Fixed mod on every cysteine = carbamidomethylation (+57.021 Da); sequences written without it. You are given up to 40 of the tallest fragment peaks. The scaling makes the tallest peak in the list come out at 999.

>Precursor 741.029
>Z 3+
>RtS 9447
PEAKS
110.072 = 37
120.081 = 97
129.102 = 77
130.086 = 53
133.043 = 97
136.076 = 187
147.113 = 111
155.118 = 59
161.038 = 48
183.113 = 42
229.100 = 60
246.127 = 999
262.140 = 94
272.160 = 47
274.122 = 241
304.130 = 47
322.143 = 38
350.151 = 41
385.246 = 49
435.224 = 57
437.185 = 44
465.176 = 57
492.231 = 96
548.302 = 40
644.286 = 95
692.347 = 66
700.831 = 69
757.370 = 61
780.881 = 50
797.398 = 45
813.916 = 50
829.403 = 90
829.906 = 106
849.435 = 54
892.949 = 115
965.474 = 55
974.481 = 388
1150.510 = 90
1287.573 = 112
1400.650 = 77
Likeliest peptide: CIYSALILHDDEVTVTEDK - 99%
Mods: only the fixed ones
Calculated monoisotopic mass: 2220.0620 Da
Intensity explained: 81%
Stretches of unproven order: C1-I2, D10-V13, T14-V15, T16-E17
Labelled peaks: {"147.11": "y1", "262.14": "y2", "492.23": "y4", "692.35": "y6", "1150.51": "y10", "1287.57": "y11", "644.29": "y11²⁺", "1400.65": "y12", "700.83": "y12²⁺", "757.37": "y13²⁺", "813.92": "y14²⁺", "849.44": "y15²⁺", "892.95": "y16²⁺", "974.48": "y17²⁺", "274.12": "b2", "437.19": "b3", "129.10": "y1-H2O", "130.09": "y1-NH3", "965.47": "y17-H2O²⁺", "133.04": "a1", "246.13": "a2", "272.16": "internal-SAL", "385.25": "internal-SALI", "435.22": "internal-IYSA", "110.07": "imm(H)", "136.08": "imm(Y)"}

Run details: The sample derives from Homo sapiens. The sample: material: colorectal tissue, microdissected cells (FFPE); clinical group: cancer. MS2 fragmentation method: HCD.